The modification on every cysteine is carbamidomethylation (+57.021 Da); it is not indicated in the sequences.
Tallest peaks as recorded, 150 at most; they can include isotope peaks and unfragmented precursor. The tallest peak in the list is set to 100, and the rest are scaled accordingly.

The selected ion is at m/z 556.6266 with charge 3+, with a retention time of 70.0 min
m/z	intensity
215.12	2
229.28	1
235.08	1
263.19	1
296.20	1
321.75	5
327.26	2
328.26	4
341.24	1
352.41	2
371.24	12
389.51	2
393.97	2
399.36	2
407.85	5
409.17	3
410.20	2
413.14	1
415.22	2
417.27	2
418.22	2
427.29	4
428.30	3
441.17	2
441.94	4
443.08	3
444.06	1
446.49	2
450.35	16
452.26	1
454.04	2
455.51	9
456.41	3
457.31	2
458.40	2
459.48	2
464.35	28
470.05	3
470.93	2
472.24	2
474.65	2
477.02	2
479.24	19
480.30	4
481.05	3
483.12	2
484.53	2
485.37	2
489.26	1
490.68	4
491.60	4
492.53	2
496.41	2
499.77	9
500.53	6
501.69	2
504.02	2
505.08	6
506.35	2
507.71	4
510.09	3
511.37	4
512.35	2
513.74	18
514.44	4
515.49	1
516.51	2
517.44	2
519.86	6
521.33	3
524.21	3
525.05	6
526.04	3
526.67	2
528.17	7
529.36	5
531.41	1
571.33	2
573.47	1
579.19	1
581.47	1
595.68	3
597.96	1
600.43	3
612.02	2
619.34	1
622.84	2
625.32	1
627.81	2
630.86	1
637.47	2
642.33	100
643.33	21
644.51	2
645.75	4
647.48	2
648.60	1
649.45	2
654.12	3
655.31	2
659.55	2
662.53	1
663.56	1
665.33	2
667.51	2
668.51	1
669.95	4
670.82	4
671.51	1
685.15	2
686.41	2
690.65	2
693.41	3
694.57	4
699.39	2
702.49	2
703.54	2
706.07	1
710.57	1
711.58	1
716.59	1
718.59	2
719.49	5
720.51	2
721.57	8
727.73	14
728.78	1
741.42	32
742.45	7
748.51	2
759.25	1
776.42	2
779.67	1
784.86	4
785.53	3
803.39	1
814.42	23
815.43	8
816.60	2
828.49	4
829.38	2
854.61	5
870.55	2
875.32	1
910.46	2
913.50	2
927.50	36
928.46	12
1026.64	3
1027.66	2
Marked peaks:
  215.12 b2
  328.26 b3
  371.24 y6²⁺
  455.51 b8-H2O²⁺
  464.35 b8²⁺
  479.24 y4
  480.30 y4+i
  513.74 b9²⁺
  642.33 y5
  643.33 y5+i
  670.82 y11²⁺
  727.73 y12²⁺
  741.42 y6
  742.45 y6+i
  814.42 b7
  815.43 b7+i
  927.50 b8
  928.46 b8+i
  1026.64 b9
  1027.66 b9+i
Leading candidate: VDIKDDQLVYANFK
Estimated probability: 0.99
Molecular formula: C76H118N18O24
Calculated mass: 1666.8566 Da
Precursor mass error: +0.8 ppm
Bond coverage: 6 of 13
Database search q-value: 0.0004
Precursor neutral mass: 1666.858 Da
Order not shown by the fragments: V1-D2, K4-Q7, A11-K14

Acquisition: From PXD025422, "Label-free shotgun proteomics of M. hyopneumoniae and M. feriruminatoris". Organisms in this study: Mesomycoplasma hyopneumoniae 232 and Mycoplasma feriruminatoris. Sample details: strain: 232; material: cells; medium: Hayflick medium without glucose with 0.5% sodium pyruvate; time: 48 h growth. The peptides come from proteins digested with trypsin. Fragmentation: CID; instrument: LTQ Orbitrap Velos. MS2 resolution: low (0.5 m/z tolerance).